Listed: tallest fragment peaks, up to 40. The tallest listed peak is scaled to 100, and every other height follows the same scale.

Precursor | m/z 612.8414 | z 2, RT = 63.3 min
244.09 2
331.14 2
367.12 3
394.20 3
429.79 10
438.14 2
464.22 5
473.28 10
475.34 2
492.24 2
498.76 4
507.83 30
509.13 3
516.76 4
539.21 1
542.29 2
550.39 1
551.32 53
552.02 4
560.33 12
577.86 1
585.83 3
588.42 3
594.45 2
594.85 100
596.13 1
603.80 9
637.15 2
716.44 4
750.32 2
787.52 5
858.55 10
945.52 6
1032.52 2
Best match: [TMTpro]-GILGAAASSSS, near certain, 99%
Chemical formula: C45[13C]7H90N12[15N]2O19
Monoisotopic mass: 1223.6682 Da
Cleavages seen: 6 of 10
Protein match: Putative secreted protein (KY5_2480, A0A291Q7H2)
Position in protein: 406-416
Taxon: Streptomyces formicae
Precursor neutral mass: 1223.668 Da
Order taken from the database: G1-I2, G4-A5
Fragment annotation: 367.12 [y4], 438.14 [y5], 475.34 [b2], 509.13 [y6], 560.33 [a3], 588.42 [b3], 603.80 [p-H2O(2+)], 716.44 [b5], 787.52 [b6], 858.55 [b7], 945.52 [b8]

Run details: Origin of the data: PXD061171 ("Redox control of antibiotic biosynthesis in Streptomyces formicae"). Sampled organism(s): Streptomyces formicae. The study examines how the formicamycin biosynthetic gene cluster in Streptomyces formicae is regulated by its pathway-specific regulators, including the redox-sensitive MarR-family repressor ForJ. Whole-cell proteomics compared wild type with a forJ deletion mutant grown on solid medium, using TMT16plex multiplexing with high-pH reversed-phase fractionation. Conditions of this sample: material: whole-cell biomass; medium: SFM agar; time: 5 days growth. Proteins were cut into peptides with trypsin. Precursors were fragmented using CID; instrument: Orbitrap Eclipse. Fragment masses are of low resolution, good to about 0.5 m/z.